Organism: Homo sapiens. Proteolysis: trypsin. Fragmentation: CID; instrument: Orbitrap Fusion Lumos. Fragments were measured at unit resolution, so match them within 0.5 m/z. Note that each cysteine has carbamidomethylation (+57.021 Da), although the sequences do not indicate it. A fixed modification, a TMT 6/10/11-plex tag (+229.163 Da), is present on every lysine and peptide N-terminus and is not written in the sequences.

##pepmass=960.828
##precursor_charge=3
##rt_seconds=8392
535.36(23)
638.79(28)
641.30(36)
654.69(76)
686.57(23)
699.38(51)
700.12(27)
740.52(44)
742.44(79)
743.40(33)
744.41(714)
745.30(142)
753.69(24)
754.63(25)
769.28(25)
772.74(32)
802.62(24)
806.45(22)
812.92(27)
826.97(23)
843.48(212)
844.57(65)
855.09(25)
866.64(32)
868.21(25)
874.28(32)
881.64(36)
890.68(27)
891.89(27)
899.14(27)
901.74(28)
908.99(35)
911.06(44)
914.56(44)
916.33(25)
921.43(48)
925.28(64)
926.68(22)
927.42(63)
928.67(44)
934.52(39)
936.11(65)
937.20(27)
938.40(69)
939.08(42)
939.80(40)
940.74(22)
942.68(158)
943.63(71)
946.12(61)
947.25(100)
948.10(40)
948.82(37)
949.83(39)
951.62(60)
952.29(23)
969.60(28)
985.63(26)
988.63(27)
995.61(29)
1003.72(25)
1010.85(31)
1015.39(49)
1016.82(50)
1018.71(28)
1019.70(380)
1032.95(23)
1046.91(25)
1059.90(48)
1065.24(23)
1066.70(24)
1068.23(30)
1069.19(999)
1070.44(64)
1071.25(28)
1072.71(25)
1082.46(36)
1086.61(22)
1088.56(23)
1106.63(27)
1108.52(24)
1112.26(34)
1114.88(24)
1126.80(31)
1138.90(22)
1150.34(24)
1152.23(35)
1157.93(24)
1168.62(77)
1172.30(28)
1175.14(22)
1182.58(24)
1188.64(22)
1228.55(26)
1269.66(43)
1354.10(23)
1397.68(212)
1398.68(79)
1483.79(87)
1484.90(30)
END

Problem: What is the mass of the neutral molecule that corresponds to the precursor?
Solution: By the relation M = (m/z − 1.00728) × 3, M is 2879.462 Da.

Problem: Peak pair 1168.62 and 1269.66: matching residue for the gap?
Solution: The observed gap, 101.04, agrees with the residue mass of threonine (T), 101.05.

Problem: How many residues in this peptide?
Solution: Length: 25 residues.

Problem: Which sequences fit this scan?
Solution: SSSYVQGMVTGAPMEGLLVPEETLR
Chance of being right: 0.98
Alternatives: none found

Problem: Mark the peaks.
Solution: 742.44 -> y13^2 | 744.41 -> y6 | 745.30 -> y6 isotope | 806.45 -> y15^2 | 843.48 -> y7 | 844.57 -> y7 isotope | 1019.70 -> b18^2 | 1069.19 -> b19^2 | 1168.62 -> b9 | 1269.66 -> b10 | 1397.68 -> b12 | 1398.68 -> b12 isotope | 1483.79 -> y13 | 1484.90 -> y13 isotope